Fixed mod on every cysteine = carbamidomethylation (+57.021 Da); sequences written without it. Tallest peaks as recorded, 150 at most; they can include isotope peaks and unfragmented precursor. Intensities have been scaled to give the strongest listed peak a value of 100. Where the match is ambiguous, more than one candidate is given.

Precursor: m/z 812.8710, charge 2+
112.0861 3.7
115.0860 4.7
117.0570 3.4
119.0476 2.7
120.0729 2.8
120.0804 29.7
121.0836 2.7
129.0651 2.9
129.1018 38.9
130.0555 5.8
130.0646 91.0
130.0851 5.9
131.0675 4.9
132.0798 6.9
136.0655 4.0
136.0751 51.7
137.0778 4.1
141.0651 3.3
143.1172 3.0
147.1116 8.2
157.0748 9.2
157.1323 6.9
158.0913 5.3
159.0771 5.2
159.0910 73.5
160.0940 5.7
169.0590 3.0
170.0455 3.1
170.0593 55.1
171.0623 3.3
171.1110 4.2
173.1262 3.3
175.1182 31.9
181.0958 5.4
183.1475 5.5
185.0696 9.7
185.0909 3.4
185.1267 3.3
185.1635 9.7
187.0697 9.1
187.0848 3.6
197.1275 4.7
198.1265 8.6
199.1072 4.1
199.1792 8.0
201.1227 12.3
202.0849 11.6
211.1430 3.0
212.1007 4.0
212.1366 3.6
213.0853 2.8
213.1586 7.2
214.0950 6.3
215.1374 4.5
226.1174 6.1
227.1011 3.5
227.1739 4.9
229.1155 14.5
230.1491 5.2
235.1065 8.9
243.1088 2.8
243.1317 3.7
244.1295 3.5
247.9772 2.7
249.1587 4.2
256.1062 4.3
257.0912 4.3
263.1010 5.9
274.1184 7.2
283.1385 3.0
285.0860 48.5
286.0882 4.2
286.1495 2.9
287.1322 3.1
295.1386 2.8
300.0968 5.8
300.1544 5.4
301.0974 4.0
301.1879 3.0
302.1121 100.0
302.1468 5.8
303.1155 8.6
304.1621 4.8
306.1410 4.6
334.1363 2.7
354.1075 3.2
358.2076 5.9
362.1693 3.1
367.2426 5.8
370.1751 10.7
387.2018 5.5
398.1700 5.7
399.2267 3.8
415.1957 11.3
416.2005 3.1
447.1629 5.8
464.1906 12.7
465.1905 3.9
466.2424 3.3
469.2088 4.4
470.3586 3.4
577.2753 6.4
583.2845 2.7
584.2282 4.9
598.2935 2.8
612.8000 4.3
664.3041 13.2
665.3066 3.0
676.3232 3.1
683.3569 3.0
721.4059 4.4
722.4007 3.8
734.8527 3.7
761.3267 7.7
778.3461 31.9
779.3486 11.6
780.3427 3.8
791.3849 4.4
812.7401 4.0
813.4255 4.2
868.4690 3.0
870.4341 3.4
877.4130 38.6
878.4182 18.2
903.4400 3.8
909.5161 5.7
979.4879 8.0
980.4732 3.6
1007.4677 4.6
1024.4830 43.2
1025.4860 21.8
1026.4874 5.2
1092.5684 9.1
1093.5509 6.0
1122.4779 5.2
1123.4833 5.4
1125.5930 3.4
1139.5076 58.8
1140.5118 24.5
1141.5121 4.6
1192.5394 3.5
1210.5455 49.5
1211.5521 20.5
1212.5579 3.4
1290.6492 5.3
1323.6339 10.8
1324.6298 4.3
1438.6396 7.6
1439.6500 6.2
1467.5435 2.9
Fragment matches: 175.1182 (y1) | 304.1621 (y2) | 464.1906 (y3) | 577.2753 (y4) | 664.3041 (y5) | 778.3461 (y6) | 877.4130 (y7) | 1024.4830 (y8) | 1139.5076 (y9) | 1210.5455 (y10) | 1323.6339 (y11) | 302.1121 (b2) | 415.1957 (b3) | 158.0913 (y1-17) | 286.1495 (y2-18) | 287.1322 (y2-17) | 447.1629 (y3-17) | 761.3267 (y6-17) | 1122.4779 (y9-17) | 1192.5394 (y10-18) | 584.2282 (b5-17) | 274.1184 (a2) | 387.2018 (a3) | 157.1323 (IA-28 internal) | 159.0771 (AN[+0.9840]-28 internal) | 173.1262 (SL-28 internal) | 185.1267 (IA internal) | 187.0697 (AN[+0.9840] internal) | 201.1227 (SL internal) | 229.1155 (DI internal) | 235.1065 (N[+0.9840]F-28 internal) | 263.1010 (N[+0.9840]F internal) | 300.1544 (DIA internal) | 334.1363 (AN[+0.9840]F internal) | 362.1693 (N[+0.9840]FV internal) | 112.0861 (Imm-R-17) | 120.0804 (Imm-F) | 159.0910 (Imm-W) | 121.0836 (Imm-F iso1) | 160.0940 (Imm-W iso1) | 303.1155 (b2 iso1) | 416.2005 (b3 iso1) | 465.1905 (y3 iso1) | 665.3066 (y5 iso1) | 779.3486 (y6 iso1) | 878.4182 (y7 iso1) | 1025.4860 (y8 iso1) | 1026.4874 (y8 iso2) | 1123.4833 (y9-17 iso1) | 1140.5118 (y9 iso1) | 1141.5121 (y9 iso2) | 1211.5521 (y10 iso1) | 1212.5579 (y10 iso2) | 1324.6298 (y11 iso1)
Putative peptide: WDIAN[+0.9840]FVNSLCER
Certainty: near certain
Calculated mass: 1623.7351 Da
Precursor error: -4.7 ppm
Intensity explained: 53%
Bond coverage: 11 of 12
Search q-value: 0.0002
From protein: Putative Nitrite oxidoreductase, cytochrome c containing membrane subunit (NITMOv2_3640, A0A0K2GHE3)
Protein's organism: Nitrospira moscoviensis
Neutral mass: 1623.727 Da

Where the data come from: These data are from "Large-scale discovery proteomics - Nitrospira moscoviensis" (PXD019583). The sample is from Nitrospira moscoviensis. Experimental condition: run type: fraction series; strain: M-1; genome: NZ_CP011801.1; material: cells; medium: NOB mineral salts medium with nitrite; setting: membrane bioreactor, steady state; extract: soluble protein fraction, high pH reversed-phase fractionated; fraction: high pH fraction 6. The digesting enzyme was trypsin. These spectra were measured on Q Exactive.